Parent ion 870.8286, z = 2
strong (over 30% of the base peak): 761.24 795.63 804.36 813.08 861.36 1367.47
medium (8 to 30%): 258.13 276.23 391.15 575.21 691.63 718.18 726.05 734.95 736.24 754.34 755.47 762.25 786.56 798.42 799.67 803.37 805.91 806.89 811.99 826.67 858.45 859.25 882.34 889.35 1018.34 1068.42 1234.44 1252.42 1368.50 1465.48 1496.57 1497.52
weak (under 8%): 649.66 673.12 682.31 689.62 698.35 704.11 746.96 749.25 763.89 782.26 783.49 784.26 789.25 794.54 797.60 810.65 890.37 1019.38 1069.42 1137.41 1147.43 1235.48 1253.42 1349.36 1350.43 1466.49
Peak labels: 276.23 -> y2, 673.12 -> y5, 859.25 -> y7, 754.34 -> b7, 882.34 -> b8, 1068.42 -> b10, 1235.48 -> b11, 1350.43 -> b12, 1465.48 -> b13, 258.13 -> y2-H2O, 575.21 -> y5-H3PO4, 704.11 -> y6-H3PO4, 761.24 -> y7-H3PO4, 889.35 -> y8-H3PO4, 1018.34 -> y9-H3PO4, 1147.43 -> y10-H3PO4, 1234.44 -> y11-H3PO4, 734.95 -> y13-H3PO4²⁺, 736.24 -> b7-H2O, 1137.41 -> b11-H3PO4, 1252.42 -> b12-H3PO4, 1367.47 -> b13-H3PO4, 1496.57 -> b14-H3PO4, 391.15 -> y3 or b4-H2O, 861.36 -> parent-H2O²⁺, 762.25 -> y7-H3PO4 iso1, 890.37 -> y8-H3PO4 iso1, 1019.38 -> y9-H3PO4 iso1, 1069.42 -> b10 iso1, 1253.42 -> b12-H3PO4 iso1, 1368.50 -> b13-H3PO4 iso1, 1466.49 -> b13 iso1, 1497.52 -> b14-H3PO4 iso1
What it could be: {"SSSFSEEKGES[Phospho]DDEK": 0.99}
Monoisotopic mass: 1739.6411 Da | Intensity explained: 49% | Source protein: Apoptotic chromatin condensation inducer in the nucleus (Acin1, Q9JIX8) | Position in protein: 206-220 | Organism: Mus musculus

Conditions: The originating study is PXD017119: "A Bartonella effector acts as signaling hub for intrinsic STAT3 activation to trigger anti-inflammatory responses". Sample from Mus musculus. Instrument | LTQ Orbitrap Elite. Fragment masses are of low resolution, good to about 0.5 m/z.